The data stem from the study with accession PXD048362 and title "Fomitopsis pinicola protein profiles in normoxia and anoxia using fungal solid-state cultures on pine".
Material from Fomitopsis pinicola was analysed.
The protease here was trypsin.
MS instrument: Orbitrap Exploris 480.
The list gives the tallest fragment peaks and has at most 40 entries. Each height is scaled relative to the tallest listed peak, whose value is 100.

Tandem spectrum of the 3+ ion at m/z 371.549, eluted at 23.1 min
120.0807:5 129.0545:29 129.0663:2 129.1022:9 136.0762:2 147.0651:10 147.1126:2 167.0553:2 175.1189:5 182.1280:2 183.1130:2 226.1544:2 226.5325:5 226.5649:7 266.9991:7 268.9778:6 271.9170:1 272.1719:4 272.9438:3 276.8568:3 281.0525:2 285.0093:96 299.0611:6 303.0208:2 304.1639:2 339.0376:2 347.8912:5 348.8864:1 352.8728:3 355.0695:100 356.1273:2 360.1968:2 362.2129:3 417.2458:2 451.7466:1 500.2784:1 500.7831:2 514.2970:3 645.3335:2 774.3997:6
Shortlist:
- LPKEEVLER (0.90)
Elemental formula: C49H85N13O16
Calculated mass: 1111.6237 Da
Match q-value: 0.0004
Observed mass: 1111.625 Da
Order taken from the database: E4-V6
Assigned peaks:
| m/z | ion |
|---|---|
| 175.1189 | y1 |
| 304.1639 | y2 |
| 417.2458 | y3 |
| 451.7466 | y7^2 |
| 500.2784 | y8^2 |
| 500.7831 | y8^2 M+1 |
| 774.3997 | y6 |